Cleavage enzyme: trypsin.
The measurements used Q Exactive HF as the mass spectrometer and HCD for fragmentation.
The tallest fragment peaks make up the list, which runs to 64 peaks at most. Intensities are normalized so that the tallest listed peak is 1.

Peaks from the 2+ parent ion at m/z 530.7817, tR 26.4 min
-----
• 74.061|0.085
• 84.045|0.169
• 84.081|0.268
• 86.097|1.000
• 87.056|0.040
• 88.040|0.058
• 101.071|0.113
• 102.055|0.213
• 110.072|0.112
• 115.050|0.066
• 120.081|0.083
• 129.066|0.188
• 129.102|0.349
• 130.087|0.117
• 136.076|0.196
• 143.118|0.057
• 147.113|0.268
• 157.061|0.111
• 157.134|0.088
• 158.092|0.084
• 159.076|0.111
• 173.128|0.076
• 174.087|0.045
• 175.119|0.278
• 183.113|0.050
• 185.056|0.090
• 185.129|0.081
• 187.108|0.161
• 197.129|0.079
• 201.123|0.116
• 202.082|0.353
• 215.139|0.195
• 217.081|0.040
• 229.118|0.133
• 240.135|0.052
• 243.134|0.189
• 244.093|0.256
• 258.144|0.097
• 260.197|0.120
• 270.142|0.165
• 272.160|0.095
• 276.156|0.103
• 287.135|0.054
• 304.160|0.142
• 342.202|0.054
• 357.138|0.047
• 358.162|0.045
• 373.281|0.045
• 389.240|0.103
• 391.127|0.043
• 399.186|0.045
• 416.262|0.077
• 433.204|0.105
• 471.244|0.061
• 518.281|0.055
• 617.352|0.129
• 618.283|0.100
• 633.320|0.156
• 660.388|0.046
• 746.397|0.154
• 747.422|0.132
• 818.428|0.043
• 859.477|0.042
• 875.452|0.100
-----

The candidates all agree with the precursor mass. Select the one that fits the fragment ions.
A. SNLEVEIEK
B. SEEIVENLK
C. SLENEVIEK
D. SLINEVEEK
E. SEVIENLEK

Choose A, SNLEVEIEK.

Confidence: firm, 99%
Fragment matches: 84.045: E-H2O immonium; 84.081: K-NH3 immonium; 86.097: L/I immonium; 87.056: N immonium; 102.055: E immonium; 129.102: y1-H2O; 130.087: y1-NH3; 147.113: y1; 174.087: a2; 185.056: b2-NH3; 202.082: b2; 258.144: y2-H2O; 276.156: y2; 342.202: int(LEV); 358.162: int(EVE); 389.240: y3; 471.244: int(LEVE); 518.281: y4; 617.352: y5; 746.397: y6; 859.477: y7